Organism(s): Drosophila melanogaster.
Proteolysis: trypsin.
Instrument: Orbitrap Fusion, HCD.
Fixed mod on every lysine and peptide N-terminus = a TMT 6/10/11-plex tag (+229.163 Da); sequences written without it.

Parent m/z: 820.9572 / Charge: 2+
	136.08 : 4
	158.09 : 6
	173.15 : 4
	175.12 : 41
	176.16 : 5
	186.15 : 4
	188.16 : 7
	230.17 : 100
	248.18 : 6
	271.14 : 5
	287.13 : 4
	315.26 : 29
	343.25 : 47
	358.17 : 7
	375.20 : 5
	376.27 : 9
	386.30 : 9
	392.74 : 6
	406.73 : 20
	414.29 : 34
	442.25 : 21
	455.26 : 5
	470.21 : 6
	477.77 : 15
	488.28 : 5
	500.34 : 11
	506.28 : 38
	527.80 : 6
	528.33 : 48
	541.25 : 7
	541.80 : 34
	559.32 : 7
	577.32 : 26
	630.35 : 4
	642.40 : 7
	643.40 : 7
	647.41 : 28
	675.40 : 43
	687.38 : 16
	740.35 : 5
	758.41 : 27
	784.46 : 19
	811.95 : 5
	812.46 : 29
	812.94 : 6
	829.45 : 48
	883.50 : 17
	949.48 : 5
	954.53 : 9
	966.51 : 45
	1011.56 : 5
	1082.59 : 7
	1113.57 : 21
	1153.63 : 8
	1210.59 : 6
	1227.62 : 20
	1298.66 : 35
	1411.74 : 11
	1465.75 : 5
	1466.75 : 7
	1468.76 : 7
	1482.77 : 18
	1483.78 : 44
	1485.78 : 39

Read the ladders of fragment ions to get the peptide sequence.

The precursor ion (m/z 820.9572, charge 2+) has a neutral mass of 1639.900 Da.

y series, reading in from the C-terminus, initial value water plus a proton (19.018):
y1 175.12: +156.10 = R
y3 375.20: +200.08 = possibly A + E, or C + P (order not shown)
y4 488.28: +113.08 = L/I
y5 559.32: +71.04 = A
y6 630.35: +71.03 = A
y7 687.38: +57.03 = G
y8 758.41: +71.03 = A
y9 829.45: +71.04 = A
y10 966.51: +137.06 = H
y11 1113.57: +147.06 = F
y12 1227.62: +114.05 = N
y13 1298.66: +71.04 = A
Taking the last y ion from MH+ leaves 342.25 = L/I with the terminal +229.16

b series, reading in from the N-terminus, initial value a proton (1.007):
b1 343.25: +342.24 = L/I with the terminal +229.16
b2 414.29: +71.04 = A
b3 528.33: +114.04 = N
b4 675.40: +147.07 = F
b5 812.46: +137.06 = H
b6 883.50: +71.04 = A
b7 954.53: +71.03 = A
b8 1011.56: +57.03 = G
b9 1082.59: +71.03 = A
b10 1153.63: +71.04 = A

From these steps alone: LANFHAAGAAL<gap 200.08>R. Each L may be isoleucine.

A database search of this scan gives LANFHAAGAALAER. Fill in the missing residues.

Gap 200.08 -> AE (200.080)
Total: 1639.900 Da calculated, 1639.900 Da from the precursor.

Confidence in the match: 0.99
Peak annotations:
ion	m/z
y(1)-NH3	158.09
y(1)	175.12
cleaved tag	230.17
int. AAGA	271.14
y(2)-NH3	287.13
a(1)	315.26
b(1)	343.25
y(3)-NH3	358.17
y(3)	375.20
a(2)	386.30
b(2)	414.29
int. ANFH	470.21
b(7)(2+)	477.77
y(4)	488.28
a(3)	500.34
b(8)(2+)	506.28
b(3)	528.33
b(9)(2+)	541.80
y(5)	559.32
b(10)(2+)	577.32
y(6)	630.35
a(4)	647.41
b(4)	675.40
y(7)	687.38
y(8)	758.41
a(5)	784.46
p-H2O(2+)	811.95
b(5)	812.46
y(9)	829.45
b(6)	883.50
y(10)-NH3	949.48
b(7)	954.53
y(10)	966.51
b(8)	1011.56
b(9)	1082.59
y(11)	1113.57
b(10)	1153.63
y(12)-NH3	1210.59
y(12)	1227.62
y(13)	1298.66